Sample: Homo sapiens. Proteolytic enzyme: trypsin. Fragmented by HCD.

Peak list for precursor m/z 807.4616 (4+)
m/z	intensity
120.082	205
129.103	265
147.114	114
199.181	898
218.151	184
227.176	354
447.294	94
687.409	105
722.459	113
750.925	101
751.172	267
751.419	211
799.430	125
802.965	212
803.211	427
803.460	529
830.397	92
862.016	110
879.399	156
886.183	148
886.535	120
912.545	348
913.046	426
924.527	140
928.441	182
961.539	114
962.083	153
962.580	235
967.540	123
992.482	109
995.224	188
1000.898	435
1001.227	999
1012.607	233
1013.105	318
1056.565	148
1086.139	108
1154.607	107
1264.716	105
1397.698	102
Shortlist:
- LITEDKEGGLFTVTLFRKVIEDFKTKAK - 90%
Formula: C149H244N36O43
Mass error: +5.0 ppm
Intensity explained: 80%
Backbone bonds with an ion: 10 of 27
Protein's organism: Homo sapiens
Precursor neutral mass: 3225.817 Da
Residues the ladder does not order: T3-L10, L15-D22, F23-K24, T25-K26
Peak annotations:
imm. F	120.082
y1-18	129.103
y1	147.114
a2	199.181
y2	218.151
b2	227.176
y4	447.294
y6	722.459
y26^4+	750.925
y26^4+ iso1	751.172
y26^4+ iso2	751.419
precursor-18^4+	802.965
precursor-17^4+	803.211
precursor-17^4+ iso1	803.460
y14^2+	862.016
y15^2+	912.545
y15^2+ iso1	913.046
y16^2+	962.083
y16^2+ iso1	962.580
y26^3+	1000.898
y26^3+ iso1	1001.227
y17^2+	1012.607
y17^2+ iso1	1013.105
b10	1056.565
y18^2+	1086.139